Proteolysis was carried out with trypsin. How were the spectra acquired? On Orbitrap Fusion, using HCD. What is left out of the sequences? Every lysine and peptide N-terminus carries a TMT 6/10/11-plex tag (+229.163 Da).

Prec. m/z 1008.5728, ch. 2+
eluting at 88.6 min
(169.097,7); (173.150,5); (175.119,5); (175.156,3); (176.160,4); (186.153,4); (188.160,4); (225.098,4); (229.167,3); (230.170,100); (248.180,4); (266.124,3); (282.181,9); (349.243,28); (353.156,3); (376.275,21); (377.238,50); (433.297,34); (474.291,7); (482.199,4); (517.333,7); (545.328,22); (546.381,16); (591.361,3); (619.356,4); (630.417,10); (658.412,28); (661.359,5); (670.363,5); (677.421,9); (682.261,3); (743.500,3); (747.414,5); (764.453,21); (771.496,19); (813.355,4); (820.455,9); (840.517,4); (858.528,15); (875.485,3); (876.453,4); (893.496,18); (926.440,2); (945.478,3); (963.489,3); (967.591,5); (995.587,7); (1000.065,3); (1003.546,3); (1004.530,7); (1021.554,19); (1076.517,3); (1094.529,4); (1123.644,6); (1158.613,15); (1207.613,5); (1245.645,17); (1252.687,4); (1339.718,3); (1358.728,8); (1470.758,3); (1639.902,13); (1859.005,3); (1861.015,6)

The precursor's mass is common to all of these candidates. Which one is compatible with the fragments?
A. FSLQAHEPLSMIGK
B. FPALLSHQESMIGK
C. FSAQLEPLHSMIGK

Best fit: B

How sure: firm, 99%
Explained peaks: 169.097 -> internal PA, 225.098 -> internal SH, 230.170 -> whole tag, 266.124 -> internal HQ, 282.181 -> internal PAL, 349.243 -> a1, 353.156 -> internal SHQ, 376.275 -> y1, 377.238 -> b1, 433.297 -> y2, 474.291 -> b2, 482.199 -> internal SHQE, 517.333 -> a3, 545.328 -> b3, 546.381 -> y3, 619.356 -> internal PALLSH, 630.417 -> a4, 658.412 -> b4, 661.359 -> b10-H2O(2+), 670.363 -> b10(2+), 677.421 -> y4, 743.500 -> a5, 764.453 -> y5, 771.496 -> b5, 820.455 -> y13(2+), 840.517 -> b6-H2O, 858.528 -> b6, 875.485 -> y6-H2O, 893.496 -> y6, 967.591 -> a7, 995.587 -> b7, 1000.065 -> precursor-NH3(2+), 1003.546 -> y7-H2O, 1004.530 -> y7-NH3, 1021.554 -> y7, 1123.644 -> b8, 1158.613 -> y8, 1245.645 -> y9, 1252.687 -> b9, 1339.718 -> b10, 1358.728 -> y10, 1470.758 -> b11, 1639.902 -> y13